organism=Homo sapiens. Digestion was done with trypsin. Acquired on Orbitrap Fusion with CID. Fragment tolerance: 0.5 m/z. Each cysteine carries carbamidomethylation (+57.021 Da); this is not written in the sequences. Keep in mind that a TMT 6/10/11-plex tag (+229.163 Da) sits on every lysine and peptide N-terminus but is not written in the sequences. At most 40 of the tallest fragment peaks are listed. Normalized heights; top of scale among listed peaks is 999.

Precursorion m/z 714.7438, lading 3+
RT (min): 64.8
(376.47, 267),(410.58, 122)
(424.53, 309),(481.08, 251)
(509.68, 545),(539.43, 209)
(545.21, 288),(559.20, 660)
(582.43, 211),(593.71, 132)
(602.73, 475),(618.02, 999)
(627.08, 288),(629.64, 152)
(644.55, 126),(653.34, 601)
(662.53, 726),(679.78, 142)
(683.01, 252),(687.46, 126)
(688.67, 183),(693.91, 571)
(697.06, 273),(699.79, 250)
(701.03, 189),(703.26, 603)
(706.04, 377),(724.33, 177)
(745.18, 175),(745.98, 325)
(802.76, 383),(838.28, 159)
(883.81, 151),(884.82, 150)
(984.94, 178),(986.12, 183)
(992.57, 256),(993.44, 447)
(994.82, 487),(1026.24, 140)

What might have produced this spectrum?
MKELGVSTNANYK
Confidence: 99%

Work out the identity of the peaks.
376.47: y1 +K
539.43: y2 +Y
724.33: y4 +AN
424.53: b3^2 +MKE
481.08: b4^2 +L
509.68: b5^2 +G
559.20: b6^2 +V
602.73: b7^2 +S
802.76: b11^2
653.34: y3 or b8^2